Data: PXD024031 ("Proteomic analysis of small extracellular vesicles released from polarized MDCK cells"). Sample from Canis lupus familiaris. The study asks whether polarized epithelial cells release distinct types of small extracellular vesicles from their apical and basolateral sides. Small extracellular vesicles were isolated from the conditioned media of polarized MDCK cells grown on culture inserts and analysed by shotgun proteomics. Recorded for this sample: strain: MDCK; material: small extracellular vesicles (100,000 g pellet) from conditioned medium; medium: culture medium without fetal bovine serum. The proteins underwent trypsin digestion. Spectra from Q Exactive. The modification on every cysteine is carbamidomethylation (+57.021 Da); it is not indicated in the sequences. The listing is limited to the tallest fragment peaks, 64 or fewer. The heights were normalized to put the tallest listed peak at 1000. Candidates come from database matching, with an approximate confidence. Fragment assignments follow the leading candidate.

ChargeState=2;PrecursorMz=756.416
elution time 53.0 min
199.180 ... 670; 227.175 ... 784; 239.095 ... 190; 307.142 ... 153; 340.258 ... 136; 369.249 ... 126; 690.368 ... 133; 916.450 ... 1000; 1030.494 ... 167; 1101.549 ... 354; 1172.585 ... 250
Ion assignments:
  307.142 y2 +CK
  690.368 y6
  916.450 y8 +PE
  1030.494 y9 +N
  1101.549 y10 +A
  1172.585 y11 +A
  227.175 b2 +LI
  340.258 b3 +L
  199.180 a2
  369.249 int(ILAA)
Candidate peptides:
#1 LILAANPEAQALCK [0.99]
Mods: only the fixed ones
Explained intensity: 95%
From protein: Galectin-3-binding protein (CANT1, A0A8C0RWJ2)
Protein's organism: Canis lupus
Observed mass: 1510.817 Da
Stretches of unproven order: P7-E8, A9-L12, C13-K14